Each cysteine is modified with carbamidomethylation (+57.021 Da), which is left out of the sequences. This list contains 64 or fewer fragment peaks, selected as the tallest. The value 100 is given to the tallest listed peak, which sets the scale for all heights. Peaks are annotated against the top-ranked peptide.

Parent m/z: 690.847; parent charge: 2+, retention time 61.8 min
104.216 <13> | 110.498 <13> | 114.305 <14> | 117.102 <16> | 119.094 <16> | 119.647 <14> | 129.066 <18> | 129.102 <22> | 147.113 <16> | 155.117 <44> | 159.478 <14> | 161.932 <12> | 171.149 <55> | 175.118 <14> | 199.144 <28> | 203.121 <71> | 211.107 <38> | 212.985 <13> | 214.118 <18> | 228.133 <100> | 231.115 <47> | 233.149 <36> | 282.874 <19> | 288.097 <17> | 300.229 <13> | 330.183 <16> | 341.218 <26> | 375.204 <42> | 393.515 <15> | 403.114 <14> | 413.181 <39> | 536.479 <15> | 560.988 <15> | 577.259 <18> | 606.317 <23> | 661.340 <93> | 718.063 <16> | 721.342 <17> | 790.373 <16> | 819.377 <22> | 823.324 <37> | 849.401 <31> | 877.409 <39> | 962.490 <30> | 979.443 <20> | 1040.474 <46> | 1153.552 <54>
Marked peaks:
ion	m/z
y(1)	175.12
y(6)	661.34
y(7)	790.37
y(8)	877.41
y(9)	1040.47
y(10)	1153.55
b(2)	228.13
b(3)	341.22
b(2)-NH3	211.11
Hits: {"VQLYSEPGFQGR": 0.99}
PTMs: none
Calculated monoisotopic mass: 1379.6834 Da
Matched intensity: 32%
Bonds covered: 6 of 11
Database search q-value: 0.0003
Protein: Crystallin beta-gamma domain containing 1a (crybg1a, A0A671W128)
Location: 2362-2373
Species: Sparus aurata
Observed mass: 1379.679 Da
Stretches of unproven order: V1-Q2, P7-G11

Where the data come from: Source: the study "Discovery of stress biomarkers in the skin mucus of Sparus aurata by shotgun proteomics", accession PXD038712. The origin of the sample is Sparus aurata. Conditions of this sample: material: skin mucus; treatment: hypoxia. Proteins were digested with trypsin. MS instrument: Q Exactive.